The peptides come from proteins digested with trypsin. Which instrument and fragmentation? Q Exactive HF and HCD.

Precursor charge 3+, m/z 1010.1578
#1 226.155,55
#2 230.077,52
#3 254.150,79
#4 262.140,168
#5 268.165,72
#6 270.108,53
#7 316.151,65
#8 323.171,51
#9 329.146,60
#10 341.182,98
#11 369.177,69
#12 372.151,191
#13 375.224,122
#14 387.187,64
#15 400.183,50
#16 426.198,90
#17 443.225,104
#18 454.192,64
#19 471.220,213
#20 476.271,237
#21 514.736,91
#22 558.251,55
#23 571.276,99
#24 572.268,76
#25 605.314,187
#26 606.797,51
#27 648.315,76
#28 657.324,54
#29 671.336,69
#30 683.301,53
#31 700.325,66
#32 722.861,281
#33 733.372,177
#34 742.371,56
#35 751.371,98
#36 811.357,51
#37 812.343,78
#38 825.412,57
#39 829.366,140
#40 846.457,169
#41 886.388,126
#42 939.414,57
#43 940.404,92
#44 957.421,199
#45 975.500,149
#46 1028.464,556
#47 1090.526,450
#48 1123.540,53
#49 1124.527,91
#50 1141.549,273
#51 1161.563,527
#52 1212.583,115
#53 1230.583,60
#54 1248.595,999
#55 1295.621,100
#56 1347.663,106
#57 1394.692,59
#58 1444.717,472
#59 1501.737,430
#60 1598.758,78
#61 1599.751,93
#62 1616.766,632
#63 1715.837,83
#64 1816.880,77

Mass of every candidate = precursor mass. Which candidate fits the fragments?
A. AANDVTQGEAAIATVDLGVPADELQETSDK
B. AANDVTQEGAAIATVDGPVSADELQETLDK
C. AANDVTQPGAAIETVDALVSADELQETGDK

Candidate B. Per candidate, the matched b and y ions number 15 for A, 28 for B and 5 for C.

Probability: 99%
Peak identities: 262.140 (y2), 375.224 (y3), 476.271 (y4), 605.314 (y5), 733.372 (y6), 846.457 (y7), 975.500 (y8), 1090.526 (y9), 1161.563 (y10), 1248.595 (y11), 1347.663 (y12), 1444.717 (y13), 722.861 (y13^2), 1501.737 (y14), 751.371 (y14^2), 1616.766 (y15), 1715.837 (y16), 1816.880 (y17), 372.151 (b4), 471.220 (b5), 572.268 (b6), 700.325 (b7), 829.366 (b8), 886.388 (b9), 957.421 (b10), 1028.464 (b11), 1141.549 (b12), 1212.583 (b13), 1230.583 (y11-H2O), 742.371 (y14-H2O^2), 1598.758 (y15-H2O), 1599.751 (y15-NH3), 454.192 (b5-NH3), 683.301 (b7-NH3), 811.357 (b8-H2O), 812.343 (b8-NH3), 939.414 (b10-H2O), 940.404 (b10-NH3), 1123.540 (b12-H2O), 1124.527 (b12-NH3), 1295.621 (b14-H2O), 1394.692 (b15-H2O), 443.225 (a5), 230.077 (internal-ND), 254.150 (internal-GPV), 270.108 (internal-DGP), 316.151 (internal-DVT), 329.146 (internal-NDV), 341.182 (internal-GPVS), 369.177 (internal-VDGP), 387.187 (internal-ATVD), 400.183 (internal-ANDV)